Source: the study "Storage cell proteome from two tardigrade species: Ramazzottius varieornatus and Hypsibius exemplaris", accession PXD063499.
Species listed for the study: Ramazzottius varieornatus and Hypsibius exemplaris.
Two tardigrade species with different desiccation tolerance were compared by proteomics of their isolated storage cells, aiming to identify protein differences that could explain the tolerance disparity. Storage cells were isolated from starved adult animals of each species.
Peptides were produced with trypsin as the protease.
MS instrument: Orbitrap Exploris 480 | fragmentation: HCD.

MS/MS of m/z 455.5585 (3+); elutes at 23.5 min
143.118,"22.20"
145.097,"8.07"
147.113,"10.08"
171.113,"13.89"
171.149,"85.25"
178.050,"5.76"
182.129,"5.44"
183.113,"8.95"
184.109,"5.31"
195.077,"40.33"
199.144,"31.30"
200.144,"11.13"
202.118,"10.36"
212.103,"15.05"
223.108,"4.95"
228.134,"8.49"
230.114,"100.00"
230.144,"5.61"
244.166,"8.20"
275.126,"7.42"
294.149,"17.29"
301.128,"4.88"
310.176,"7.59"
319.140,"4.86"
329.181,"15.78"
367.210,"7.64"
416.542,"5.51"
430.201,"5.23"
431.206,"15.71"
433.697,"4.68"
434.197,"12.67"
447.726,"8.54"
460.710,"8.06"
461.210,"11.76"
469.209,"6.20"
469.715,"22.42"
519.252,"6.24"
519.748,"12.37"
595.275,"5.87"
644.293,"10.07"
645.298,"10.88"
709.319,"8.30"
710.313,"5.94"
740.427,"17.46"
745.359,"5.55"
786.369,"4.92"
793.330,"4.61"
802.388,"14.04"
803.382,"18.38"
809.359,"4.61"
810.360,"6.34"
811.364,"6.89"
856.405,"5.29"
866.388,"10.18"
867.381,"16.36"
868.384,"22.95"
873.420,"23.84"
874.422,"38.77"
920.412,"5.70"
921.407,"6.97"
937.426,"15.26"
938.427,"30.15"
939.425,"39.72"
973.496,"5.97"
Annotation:
- y1, 147.113
- a2, 202.118
- b2-H2O, 212.103
- internal VAG, 228.134
- b2, 230.114
- y2, 294.149
- b3, 329.181
- y3-CH4SO, 367.210
- y3, 431.206
- y7^2, 433.697
- y8^2, 469.209
- y6-CH4SO, 745.359
- y7-CH4SO, 802.388
- y6, 809.359
- y7, 866.388
- y8-CH4SO, 873.420
- y8, 937.426
Proposed peptide: TQVVAGTNYHM[Oxidation]K, 99%
Modifications: oxidation on M11; Calculated mass: 1363.6554 Da; Intensity explained: 31%; Bond coverage: 8 of 11; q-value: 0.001; Precursor neutral mass: 1363.654 Da